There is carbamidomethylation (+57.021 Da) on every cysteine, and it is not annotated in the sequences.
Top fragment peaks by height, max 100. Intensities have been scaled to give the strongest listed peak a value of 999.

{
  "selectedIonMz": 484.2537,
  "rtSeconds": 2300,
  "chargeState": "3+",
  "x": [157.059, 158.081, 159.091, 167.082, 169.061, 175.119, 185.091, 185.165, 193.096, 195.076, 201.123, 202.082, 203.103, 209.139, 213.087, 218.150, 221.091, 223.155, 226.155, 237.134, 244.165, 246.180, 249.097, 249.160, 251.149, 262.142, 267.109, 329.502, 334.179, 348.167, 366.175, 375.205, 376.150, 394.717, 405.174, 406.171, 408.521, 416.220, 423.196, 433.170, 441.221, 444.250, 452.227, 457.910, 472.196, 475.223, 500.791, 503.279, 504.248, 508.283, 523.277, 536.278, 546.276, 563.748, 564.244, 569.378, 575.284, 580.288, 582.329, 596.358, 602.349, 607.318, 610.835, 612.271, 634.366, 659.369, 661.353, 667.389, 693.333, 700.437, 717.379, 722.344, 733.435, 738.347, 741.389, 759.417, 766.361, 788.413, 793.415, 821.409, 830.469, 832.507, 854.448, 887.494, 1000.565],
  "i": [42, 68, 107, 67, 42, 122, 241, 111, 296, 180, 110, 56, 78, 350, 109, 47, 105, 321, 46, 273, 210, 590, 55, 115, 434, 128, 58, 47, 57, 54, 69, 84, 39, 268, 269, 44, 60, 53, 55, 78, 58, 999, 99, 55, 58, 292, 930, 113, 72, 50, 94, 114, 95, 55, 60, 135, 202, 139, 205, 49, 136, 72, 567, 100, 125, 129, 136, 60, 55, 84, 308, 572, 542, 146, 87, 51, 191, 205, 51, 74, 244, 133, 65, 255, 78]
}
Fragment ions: 218.150 is y2 | 503.279 is y5 | 788.413 is y7 | 394.717 is y7(2+) | 887.494 is y8 | 444.250 is y8(2+) | 1000.565 is y9 | 500.791 is y9(2+) | 582.329 is y10(2+) | 610.835 is y11(2+) | 661.353 is y12(2+) | 523.277 is b9(2+) | 201.123 is y2-NH3 | 213.087 is b2-H2O | 433.170 is b4-H2O | 203.103 is a2
Candidate peptides:
* ETGYIVERPSTAK - 99%
Calculated mass: 1449.7464 Da; Precursor mass error: -4.9 ppm; Intensity explained: 31%; Residues whose order the peaks leave open: E7-R8, S10-T11, A12-K13
Probably co-isolated: HLDGIADVK, 2+, precursor 484.26. Ions: 246.180 is y2 | 251.149 is b2 | 366.175 is b3 | 423.196 is b4 | 536.278 is b5 | 602.349 is y6 | 607.318 is b6 | 717.379 is y7 | 722.344 is b7 | 821.409 is b8

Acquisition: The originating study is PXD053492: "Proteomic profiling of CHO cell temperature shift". Taxonomy: Cricetulus griseus. Experimental condition: strain: CHO-K1 (monoclonal antibody producing); material: cells; medium: SFM-II; treatment: temperature shift to 31 °C. The proteins were cleaved with trypsin. Measured on Orbitrap Eclipse (HCD).